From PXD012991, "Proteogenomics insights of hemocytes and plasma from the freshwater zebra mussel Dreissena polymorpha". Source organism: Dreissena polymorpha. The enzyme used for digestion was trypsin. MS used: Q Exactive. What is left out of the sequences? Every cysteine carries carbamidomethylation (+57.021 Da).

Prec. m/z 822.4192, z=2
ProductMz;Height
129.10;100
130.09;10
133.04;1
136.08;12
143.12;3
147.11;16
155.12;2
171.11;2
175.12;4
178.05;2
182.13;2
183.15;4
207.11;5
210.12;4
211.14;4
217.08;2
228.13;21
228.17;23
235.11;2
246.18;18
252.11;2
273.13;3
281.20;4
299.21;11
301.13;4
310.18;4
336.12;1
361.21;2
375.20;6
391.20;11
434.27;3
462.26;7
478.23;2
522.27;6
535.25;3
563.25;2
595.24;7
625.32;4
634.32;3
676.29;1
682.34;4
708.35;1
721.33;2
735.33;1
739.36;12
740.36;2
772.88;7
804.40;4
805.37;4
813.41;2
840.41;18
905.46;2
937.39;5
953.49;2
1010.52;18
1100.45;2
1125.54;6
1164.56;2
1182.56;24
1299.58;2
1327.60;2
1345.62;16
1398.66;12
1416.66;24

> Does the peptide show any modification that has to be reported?
No modification to report.

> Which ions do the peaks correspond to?
y1 +K: 147.11
y2 +V: 246.18
y3 +D: 361.21
y4 +T: 462.26
y5 +Y: 625.32
y6 +G: 682.34
y7 +G: 739.36
y8 +T: 840.41
y9 +L: 953.49
y10 +G: 1010.52
y11 +D: 1125.54
y13 +YG: 1345.62
y14 +A: 1416.66
y15++ +K: 772.88
b2 +VK: 228.17
b3 +A: 299.21
b6 +YGD: 634.32
b9 +GLT: 905.46
b12 +GGY: 1182.56
b14 +TD: 1398.66
y1-H2O: 129.10
y1-NH3: 130.09
y13-H2O: 1327.60
b2-NH3: 211.14
b3-H2O: 281.20
b12-H2O: 1164.56
b15-H2O++: 740.36
precursor-H2O++: 813.41
GL-CO internal: 143.12
GL internal: 171.11
AY-CO internal: 207.11
TD internal: 217.08
AY internal: 235.11
YGD internal: 336.12
imm(Y): 136.08

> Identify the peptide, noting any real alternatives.
VKAYGDGLTGGYTDVK (0.99)

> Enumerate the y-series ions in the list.
y1, y2, y3, y4, y5, y6, y7, y8, y9, y10, y11, y13, y14 and y15.

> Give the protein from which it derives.
Uncharacterized protein (DPMN_118122, A0A9D4JN80), residues 2587 to 2602.

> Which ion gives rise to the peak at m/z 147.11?
The ion at m/z 147.11 is y1, corresponding to the last residue (K), charge 1+.

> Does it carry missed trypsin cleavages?
1 skipped, after K2.